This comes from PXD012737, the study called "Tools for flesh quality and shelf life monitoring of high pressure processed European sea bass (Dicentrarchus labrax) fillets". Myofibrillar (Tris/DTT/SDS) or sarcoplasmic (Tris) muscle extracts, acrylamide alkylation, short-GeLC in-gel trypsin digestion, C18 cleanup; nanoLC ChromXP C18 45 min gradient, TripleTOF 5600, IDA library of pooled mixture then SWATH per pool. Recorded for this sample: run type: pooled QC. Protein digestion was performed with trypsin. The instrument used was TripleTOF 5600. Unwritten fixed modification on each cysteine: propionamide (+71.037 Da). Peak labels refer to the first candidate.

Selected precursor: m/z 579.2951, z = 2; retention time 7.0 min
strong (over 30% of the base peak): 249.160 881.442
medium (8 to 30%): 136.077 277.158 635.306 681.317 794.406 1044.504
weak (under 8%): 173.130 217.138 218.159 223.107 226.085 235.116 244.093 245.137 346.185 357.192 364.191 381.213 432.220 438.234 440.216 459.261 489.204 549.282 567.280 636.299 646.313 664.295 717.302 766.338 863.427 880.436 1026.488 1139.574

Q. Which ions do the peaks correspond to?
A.
381.213  y3 +YAK
438.234  y4 +G
567.280  y5 +E
681.317  y6 +N
794.406  y7 +I
881.442  y8 +S
1044.504  y9 +Y
277.158  b2 +IY
364.191  b3 +S
664.295  y6-NH3
863.427  y8-H2O
432.220  y8-H2O++
1026.488  y9-H2O
459.261  b4-H2O
249.160  a2
226.085  internal NE-H2O
244.093  internal NE
136.077  immonium Y

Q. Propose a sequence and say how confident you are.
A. IYSINEGYAK
Confidence: 99%

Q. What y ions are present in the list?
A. y3, y4, y5, y6, y7, y8 and y9.